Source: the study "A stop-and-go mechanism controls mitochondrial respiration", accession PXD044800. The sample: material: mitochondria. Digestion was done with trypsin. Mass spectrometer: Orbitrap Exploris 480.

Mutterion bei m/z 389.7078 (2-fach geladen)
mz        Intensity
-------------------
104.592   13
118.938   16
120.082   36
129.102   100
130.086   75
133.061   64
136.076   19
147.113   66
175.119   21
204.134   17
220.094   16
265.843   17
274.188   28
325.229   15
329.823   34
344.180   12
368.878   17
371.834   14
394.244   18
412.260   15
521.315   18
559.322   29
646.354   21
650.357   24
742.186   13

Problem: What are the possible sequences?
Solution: KPVSFSN [probable]

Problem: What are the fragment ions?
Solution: 133.061: y1 | 120.082: imm F | 559.322: b5 | 646.354: b6 | 394.244: b4-H2O | 220.094: y2 | 412.260: b4 | 325.229: b3